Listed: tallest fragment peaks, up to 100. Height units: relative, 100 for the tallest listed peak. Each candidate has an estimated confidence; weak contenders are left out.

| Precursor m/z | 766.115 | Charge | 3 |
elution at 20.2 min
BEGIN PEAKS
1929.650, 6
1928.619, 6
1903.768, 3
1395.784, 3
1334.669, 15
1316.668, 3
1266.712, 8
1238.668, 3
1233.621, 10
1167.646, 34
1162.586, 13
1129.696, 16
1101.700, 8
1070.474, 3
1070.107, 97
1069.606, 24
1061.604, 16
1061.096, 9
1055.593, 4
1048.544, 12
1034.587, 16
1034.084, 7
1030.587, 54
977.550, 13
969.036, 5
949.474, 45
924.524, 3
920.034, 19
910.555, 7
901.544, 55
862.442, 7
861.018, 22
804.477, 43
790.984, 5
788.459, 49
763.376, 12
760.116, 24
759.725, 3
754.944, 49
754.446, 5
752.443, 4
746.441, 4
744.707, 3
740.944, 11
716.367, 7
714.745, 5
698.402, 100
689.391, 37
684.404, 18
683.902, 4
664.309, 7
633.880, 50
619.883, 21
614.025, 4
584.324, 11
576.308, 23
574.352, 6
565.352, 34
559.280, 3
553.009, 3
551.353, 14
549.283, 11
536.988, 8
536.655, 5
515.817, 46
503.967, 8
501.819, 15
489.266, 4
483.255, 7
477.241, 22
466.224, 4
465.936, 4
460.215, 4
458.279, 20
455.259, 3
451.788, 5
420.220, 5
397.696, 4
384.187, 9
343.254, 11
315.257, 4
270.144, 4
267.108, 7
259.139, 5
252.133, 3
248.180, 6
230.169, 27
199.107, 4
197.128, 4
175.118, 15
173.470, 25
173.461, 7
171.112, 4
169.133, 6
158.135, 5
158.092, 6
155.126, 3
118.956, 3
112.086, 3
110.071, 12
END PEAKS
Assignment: (tmt)-IDK(tmt)SQVHEIVLVGGSTR 99%
PTMs: a TMT 6/10/11-plex tag on the N-terminus and a TMT 6/10/11-plex tag on K3
Elemental formula: C95[13C]8H176N26[15N]2O30
Theoretical neutral mass: 2295.3316 Da
Protein: Heat shock protein 70-like protein (CTHT_0007430, G0RYP6)
Residues: 324-340
Taxon: Chaetomium thermophilum
Neutral mass: 2295.323 Da
Fragment annotation: 110.071 is imm H | 112.086 is imm R-NH3 | 158.092 is y1-NH3+ | 175.118 is y1+ | 230.169 is tag ion | 259.139 is y2-NH3+ | 267.108 is int. HE | 315.257 is a1+ | 343.254 is b1+ | 420.220 is y4+ | 451.788 is b4++ | 458.279 is b2+ | 460.215 is y5-NH3+ | 477.241 is y5+ | 515.817 is b5++ | 559.280 is y6-NH3+ | 565.352 is b6++ | 576.308 is y6+ | 584.324 is y11++ | 633.880 is b7++ | 689.391 is y7+ | 698.402 is b8++ | 754.944 is b9++ | 760.116 is p-H2O+++ | 788.459 is y8+ | 804.477 is b10++ | 861.018 is b11++ | 901.544 is y9+ | 910.555 is b12++ | 920.034 is y15++ | 969.036 is y16-NH3++ | 977.550 is y16++ | 1030.587 is y10+ | 1101.700 is a6+ | 1129.696 is b6+ | 1167.646 is y11+ | 1266.712 is y12+ | 1395.784 is b8+

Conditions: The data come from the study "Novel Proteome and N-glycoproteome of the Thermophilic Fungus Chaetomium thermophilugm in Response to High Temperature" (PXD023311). Source organism: Thermochaetoides thermophila. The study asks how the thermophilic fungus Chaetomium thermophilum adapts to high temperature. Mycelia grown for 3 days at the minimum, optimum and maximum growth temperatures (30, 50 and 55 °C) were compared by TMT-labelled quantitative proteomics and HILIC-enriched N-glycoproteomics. Recorded for this sample: strain: CGMCC 3.17990; material: mycelium; medium: CCM medium; time: 3 days growth; temperature: 30, 50 and 55 °C mixed in one TMT set; fraction: 17. Cleavage enzyme: trypsin. Acquisition: HCD on Q Exactive Plus.